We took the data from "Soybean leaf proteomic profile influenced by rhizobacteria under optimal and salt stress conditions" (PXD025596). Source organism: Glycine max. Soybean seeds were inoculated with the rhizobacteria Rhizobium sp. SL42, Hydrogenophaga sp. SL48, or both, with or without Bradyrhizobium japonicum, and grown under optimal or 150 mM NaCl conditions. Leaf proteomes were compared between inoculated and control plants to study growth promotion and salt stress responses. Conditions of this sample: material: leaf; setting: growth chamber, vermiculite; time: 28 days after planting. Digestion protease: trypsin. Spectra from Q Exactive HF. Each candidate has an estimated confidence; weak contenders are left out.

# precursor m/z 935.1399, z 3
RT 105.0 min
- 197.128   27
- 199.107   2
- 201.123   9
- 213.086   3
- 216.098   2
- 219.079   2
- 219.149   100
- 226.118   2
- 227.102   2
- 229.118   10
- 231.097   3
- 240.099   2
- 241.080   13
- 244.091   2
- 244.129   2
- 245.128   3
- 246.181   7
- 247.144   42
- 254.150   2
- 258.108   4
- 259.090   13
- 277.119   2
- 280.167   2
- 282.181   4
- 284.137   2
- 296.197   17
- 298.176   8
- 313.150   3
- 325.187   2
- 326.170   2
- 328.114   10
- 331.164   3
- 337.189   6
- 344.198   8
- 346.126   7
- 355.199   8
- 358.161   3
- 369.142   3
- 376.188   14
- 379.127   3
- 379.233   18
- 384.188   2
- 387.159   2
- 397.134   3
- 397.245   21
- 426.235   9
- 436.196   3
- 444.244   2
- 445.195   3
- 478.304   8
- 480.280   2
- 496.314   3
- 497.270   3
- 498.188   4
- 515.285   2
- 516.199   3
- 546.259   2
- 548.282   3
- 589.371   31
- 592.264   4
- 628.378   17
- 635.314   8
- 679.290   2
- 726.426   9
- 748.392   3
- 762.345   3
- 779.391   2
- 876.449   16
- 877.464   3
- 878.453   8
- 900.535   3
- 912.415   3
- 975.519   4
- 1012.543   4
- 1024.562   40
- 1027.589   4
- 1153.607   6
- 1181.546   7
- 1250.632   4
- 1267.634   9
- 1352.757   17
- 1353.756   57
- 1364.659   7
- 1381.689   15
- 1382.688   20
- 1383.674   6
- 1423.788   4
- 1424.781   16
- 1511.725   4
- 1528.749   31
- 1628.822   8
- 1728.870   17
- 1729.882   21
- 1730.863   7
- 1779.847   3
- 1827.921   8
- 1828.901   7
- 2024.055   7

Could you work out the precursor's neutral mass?
2802.398 Da, the result of (m/z minus 1.00728) times 3.

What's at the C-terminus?
It is lysine (K).

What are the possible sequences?
* FVEESSTPVVTVFNNEPSNHPFVVK | 0.99

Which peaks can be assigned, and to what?
int(PV): 197.13
int(TP): 199.11
int(VT): 201.12
int(NE-CO): 216.10
a2: 219.15
int(EP): 227.10
int(VE): 229.12
int(EE-CO): 231.10
int(EE-H2O): 241.08
int(NE): 244.09
int(PF): 245.13
y2: 246.18
b2: 247.14
int(EE): 259.09
int(TPV-H2O): 280.17
int(PVV): 296.20
int(TPV): 298.18
int(EES-H2O): 328.11
int(PFV): 344.20
int(EES): 346.13
y6-NH3(2+): 355.20
int(VEE): 358.16
b3: 376.19
int(TPVV): 397.25
int(PSNH): 436.20
int(VEES): 445.20
int(PVVTV): 496.31
y5: 589.37
b5: 592.26
b6: 679.29
y6: 726.43
b7-H2O: 762.35
y18(2+): 1012.54
y9: 1024.56
y10: 1153.61
y11-NH3: 1250.63
y11: 1267.63
y12-NH3: 1364.66
y12: 1381.69
y12+i: 1382.69
y13-NH3: 1511.73
y13: 1528.75
y15: 1728.87
y15+i: 1729.88
b16: 1779.85
y16: 1827.92
y18: 2024.06
Probably co-isolated: DAVTHLTDAQEWAGGGSMVGALSGSTQR [z=3] - y5 548.28, y6 635.31, y7 748.39, y9 876.45, y10 975.52, b11 1181.55